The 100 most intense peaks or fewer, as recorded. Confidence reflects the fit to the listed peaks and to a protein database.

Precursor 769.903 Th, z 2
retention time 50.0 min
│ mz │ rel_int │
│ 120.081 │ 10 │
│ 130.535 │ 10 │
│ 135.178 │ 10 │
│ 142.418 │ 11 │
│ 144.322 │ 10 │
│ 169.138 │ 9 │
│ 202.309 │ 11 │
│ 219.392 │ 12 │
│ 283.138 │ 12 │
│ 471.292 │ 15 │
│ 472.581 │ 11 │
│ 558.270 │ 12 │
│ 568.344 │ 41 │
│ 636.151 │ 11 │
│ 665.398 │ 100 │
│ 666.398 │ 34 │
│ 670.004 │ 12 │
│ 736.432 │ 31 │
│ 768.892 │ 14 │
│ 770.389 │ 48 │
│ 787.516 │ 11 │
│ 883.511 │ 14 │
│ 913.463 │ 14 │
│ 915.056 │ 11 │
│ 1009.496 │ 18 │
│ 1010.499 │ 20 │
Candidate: ASSAGPANFAPPPVQK
Match confidence: 90%
Other contenders: none found
Modifications: none
Formula: C69H107N19O21
Observed mass: 1537.791 Da
Specificity: one end was not made by the enzyme
Residues whose order the peaks leave open: A1-N8, P13-K16
Annotated peaks:
y(4) 471.29
y(5) 568.34
y(6) 665.40
y(7) 736.43
y(8) 883.51
internal PAN 283.14
immonium F 120.08
y(6) 13C 666.40

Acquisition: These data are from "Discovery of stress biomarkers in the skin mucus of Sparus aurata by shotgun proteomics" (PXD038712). Species of origin: Sparus aurata. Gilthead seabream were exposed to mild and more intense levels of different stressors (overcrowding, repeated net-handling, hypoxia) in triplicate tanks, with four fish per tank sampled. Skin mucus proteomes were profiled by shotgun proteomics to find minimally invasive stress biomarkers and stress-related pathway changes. The sample: material: skin mucus; treatment: hypoxia. The digest was prepared with trypsin. Instrument: Q Exactive.